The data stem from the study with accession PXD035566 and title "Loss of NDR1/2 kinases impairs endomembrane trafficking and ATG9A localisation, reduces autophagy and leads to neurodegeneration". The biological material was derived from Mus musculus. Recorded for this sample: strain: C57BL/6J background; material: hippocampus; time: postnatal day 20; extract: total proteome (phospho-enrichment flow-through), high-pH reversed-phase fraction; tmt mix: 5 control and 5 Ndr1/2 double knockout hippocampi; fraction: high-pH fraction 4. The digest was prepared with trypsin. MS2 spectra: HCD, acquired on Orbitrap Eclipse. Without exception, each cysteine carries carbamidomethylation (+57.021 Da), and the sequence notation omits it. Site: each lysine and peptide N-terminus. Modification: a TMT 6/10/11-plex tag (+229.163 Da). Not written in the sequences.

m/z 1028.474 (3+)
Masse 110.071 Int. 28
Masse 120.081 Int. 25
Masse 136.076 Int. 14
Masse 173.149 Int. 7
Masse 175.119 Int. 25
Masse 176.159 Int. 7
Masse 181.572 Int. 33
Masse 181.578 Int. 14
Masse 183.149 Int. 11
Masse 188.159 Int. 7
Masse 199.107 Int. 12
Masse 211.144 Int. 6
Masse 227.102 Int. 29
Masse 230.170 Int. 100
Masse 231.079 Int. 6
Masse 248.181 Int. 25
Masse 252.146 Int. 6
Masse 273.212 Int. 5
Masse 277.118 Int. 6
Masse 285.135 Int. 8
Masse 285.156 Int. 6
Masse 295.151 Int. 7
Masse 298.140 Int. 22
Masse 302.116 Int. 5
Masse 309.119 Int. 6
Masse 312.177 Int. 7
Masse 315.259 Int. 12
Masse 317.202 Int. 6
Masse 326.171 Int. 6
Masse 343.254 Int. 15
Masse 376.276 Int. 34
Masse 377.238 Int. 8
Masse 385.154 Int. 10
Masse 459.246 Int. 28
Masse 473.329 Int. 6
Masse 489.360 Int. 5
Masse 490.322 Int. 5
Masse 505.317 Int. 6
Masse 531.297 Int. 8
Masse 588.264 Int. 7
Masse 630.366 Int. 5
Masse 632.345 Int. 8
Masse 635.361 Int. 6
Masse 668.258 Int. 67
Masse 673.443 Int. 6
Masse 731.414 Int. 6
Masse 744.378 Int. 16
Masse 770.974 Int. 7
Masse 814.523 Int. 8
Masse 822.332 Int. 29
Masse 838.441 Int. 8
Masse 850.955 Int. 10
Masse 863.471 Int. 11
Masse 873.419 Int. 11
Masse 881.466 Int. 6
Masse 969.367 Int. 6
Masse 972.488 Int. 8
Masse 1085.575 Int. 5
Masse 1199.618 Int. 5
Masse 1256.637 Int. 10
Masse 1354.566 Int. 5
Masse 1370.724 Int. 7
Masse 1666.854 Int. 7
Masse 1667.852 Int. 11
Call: M[+31.9898]CDPGM[+15.9949]TAFEPEALGNLVEGLDFHR (likely, 80%); else M[+31.9898]CDP[+15.9949]GMTAFEPEALGNLVEGLDFHR (long shot, 5%)
From protein: Calcium/calmodulin-dependent protein kinase type II subunit alpha (Camk2a, P11798); Position in protein: 372-396
Interpreted peaks under the best match:
mz,ion
110.071,Imm-H
120.081,Imm-F
175.119,y1
230.170,cleaved tag
285.156,internal-LGN
295.151,y2-NH3
298.140,internal-PEA
302.116,internal-PGM[+15.9949]
312.177,y2
459.246,y3
668.258,b3
744.378,y6
822.332,b5
873.419,y7
969.367,b6
972.488,y8
1085.575,y9
1199.618,y10
1256.637,y11
1666.854,y15
1667.852,y15 isotope